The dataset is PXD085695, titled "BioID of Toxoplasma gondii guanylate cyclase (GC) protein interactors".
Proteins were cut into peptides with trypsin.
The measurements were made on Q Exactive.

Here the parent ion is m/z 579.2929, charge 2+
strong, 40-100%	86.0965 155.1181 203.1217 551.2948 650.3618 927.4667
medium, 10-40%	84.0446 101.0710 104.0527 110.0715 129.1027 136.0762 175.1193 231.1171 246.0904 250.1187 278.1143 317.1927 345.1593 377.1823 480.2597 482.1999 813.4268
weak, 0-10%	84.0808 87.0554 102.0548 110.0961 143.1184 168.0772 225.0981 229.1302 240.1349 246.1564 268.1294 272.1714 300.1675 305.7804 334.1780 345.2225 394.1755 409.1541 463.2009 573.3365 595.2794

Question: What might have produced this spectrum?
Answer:
  VMNYVAYAAR (high)

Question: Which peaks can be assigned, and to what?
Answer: 87.0554 imm N | 104.0527 imm M | 136.0762 imm Y | 175.1193 y1 | 203.1217 a2 | 229.1302 y2-17 | 231.1171 b2 | 246.0904 internal MN | 246.1564 y2 | 250.1187 internal NY-28 | 278.1143 internal NY | 300.1675 y3-17 | 317.1927 y3 | 334.1780 internal YVA | 345.1593 b3 | 377.1823 internal NYV | 409.1541 internal MNY | 480.2597 y4 | 551.2948 y5 | 650.3618 y6 | 813.4268 y7 | 927.4667 y8

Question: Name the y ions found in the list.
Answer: y1, y2, y3, y4, y5, y6, y7 and y8.

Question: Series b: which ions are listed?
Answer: b2 and b3.

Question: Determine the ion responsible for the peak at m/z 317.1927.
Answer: Ion y3 is the peak at m/z 317.1927: the last 3 residues (AAR), charge 1+.

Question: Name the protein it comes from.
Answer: Alba 1 (BN1205_052050, B9PYK5), residues 27 to 36.